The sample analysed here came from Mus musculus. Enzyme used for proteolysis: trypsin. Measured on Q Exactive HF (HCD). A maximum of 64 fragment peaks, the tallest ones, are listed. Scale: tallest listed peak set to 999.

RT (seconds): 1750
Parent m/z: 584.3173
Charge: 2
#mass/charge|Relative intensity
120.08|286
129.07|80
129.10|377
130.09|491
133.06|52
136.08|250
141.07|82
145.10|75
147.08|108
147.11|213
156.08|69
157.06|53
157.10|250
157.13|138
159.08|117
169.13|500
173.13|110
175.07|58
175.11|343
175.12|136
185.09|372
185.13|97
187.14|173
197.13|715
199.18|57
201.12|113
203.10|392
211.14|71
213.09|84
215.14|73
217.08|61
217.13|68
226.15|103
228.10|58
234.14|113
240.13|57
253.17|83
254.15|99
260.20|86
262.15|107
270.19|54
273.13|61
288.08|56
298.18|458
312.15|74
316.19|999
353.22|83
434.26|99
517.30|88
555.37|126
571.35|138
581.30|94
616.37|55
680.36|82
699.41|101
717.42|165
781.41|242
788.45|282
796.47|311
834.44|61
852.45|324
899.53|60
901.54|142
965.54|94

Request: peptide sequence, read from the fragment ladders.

Precursor: m/z 584.3173; charge: 2+; neutral mass: 1166.620 Da.

y ladder as read from the C-terminus, with water plus a proton (19.018) as the base:
y1 147.11: +128.09 = K
y2 234.14: +87.03 = S
y4 434.26: +200.12 = a gap that fits L/I + S, or T + V (order open)
y5 581.30: +147.04 = M(+15.99)
y6 680.36: +99.06 = V
y7 781.41: +101.05 = T
y8 852.45: +71.04 = A
y9 965.54: +113.09 = L/I
From the final y ion to the full peptide (MH+): 202.09 = a gap that fits A + M, or C + V, or T + T (order open)

b series, N-terminal end first, starting from the mass of a proton (1.007):
b2 203.10: +202.09 = a gap that fits A + M, or C + V, or T + T (order open)
b3 316.19: +113.09 = L/I

Result: (202.09 Da)LATVM(ox)(200.12 Da)SK, incomplete where a mass is shown. L stands for leucine or isoleucine, which have the same mass.

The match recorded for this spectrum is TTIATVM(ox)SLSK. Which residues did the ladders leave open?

202.09: TT, 202.095 by calculation
200.12: SL, 200.116 by calculation
Whole peptide: calculated 1166.622 Da, measured 1166.620.

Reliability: very high
Fragment assignments:
ion	m/z
y1-H2O	129.10
y1-NH3	130.09
y1	147.11
a2	175.11
b2-H2O	185.09
b2	203.10
y2	234.14
b3-H2O	298.18
b3	316.19
y4	434.26
y5-CH4SO	517.30
y5	581.30
y6	680.36
y7-CH4SO	717.42
y7	781.41
y8-CH4SO	788.45
y8-H2O	834.44
y8	852.45
y9-CH4SO	901.54
y9	965.54